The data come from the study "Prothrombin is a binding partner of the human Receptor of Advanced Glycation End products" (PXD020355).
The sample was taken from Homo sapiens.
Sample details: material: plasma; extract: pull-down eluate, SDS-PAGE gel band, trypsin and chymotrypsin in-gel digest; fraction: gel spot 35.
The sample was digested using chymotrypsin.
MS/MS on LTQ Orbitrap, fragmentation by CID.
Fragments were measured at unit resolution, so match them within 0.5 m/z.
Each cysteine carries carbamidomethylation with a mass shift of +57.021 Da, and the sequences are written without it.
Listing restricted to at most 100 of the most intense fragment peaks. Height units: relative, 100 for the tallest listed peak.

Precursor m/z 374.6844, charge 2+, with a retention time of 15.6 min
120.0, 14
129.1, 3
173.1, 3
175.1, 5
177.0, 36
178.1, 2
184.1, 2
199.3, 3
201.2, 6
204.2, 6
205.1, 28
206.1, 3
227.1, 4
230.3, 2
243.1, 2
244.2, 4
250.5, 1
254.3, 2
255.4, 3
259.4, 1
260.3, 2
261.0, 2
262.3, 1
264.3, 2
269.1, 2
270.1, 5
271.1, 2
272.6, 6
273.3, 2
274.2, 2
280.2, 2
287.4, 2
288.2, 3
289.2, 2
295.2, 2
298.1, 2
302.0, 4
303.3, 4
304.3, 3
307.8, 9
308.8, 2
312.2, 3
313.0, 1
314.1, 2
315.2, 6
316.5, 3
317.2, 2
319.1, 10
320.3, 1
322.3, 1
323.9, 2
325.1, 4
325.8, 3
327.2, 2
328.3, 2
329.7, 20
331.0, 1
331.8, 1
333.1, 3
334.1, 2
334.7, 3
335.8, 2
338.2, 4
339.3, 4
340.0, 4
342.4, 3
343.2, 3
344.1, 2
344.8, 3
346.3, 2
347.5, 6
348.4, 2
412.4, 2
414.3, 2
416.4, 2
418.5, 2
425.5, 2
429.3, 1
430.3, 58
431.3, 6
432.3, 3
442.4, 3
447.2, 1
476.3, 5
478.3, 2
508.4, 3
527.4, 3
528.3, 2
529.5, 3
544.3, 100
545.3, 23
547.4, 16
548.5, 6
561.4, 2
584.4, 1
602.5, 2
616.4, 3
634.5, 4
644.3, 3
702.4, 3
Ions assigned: 204.2 (y2 +GK), 333.1 (y3 +E), 430.3 (y4 +P), 544.3 (y5 +N), 205.1 (b2 +GF), 319.1 (b3 +N), 545.3 (b5 +PE), 129.1 (y1-H2O), 315.2 (y3-H2O), 177.0 (a2), 120.0 (F immonium), 431.3 (y4 iso1)
What it could be: {"GFNPEGK": 0.99}
Mods: none
Theoretical neutral mass: 747.3552 Da
Share of listed intensity explained: 52%
Source protein: Apolipoprotein B-100 (APOB, P04114)
Taxon: Homo sapiens
Measured neutral mass: 747.354 Da